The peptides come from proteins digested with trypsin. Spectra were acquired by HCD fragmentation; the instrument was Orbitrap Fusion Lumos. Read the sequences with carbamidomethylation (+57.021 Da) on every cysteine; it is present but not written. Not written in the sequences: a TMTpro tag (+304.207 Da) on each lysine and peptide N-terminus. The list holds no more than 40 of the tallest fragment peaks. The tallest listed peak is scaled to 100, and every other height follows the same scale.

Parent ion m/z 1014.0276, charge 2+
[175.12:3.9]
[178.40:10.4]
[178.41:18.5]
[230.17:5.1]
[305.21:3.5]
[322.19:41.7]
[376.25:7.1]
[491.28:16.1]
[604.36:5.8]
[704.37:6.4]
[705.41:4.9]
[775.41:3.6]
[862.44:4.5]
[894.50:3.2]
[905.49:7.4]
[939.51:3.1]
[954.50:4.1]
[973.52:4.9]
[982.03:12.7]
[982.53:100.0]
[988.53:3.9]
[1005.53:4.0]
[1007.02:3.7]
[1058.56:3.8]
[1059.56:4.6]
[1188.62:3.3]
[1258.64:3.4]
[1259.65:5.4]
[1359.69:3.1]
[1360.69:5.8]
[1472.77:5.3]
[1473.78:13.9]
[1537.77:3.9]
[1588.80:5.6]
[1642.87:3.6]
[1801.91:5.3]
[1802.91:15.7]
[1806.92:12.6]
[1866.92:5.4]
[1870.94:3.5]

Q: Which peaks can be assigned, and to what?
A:
* 175.12 = y1
* 305.21 = cleaved tag
* 322.19 = y2
* 376.25 = b1
* 491.28 = b2
* 604.36 = b3
* 704.37 = y6
* 705.41 = b4
* 775.41 = y7
* 862.44 = y8
* 905.49 = b6
* 982.03 = p-CH4SO++
* 988.53 = b7-CH4SO
* 1058.56 = y10-CH4SO
* 1059.56 = y10-CH4SO iso1
* 1258.64 = y12-CH4SO
* 1359.69 = y13-CH4SO
* 1472.77 = y14-CH4SO

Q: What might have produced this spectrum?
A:
1. ADLTAEM[Oxidation]ISAPLGDFR | near certain, 99%

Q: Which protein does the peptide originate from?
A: Cdc42 effector protein 4 (CDC42EP4, Q9H3Q1), residues 20 to 35.

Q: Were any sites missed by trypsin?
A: None.

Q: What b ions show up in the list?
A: b1, b2, b3, b4 and b6.

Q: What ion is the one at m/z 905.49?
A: m/z 905.49 corresponds to b6, i.e. the first 6 residues (ADLTAE), charge 1+.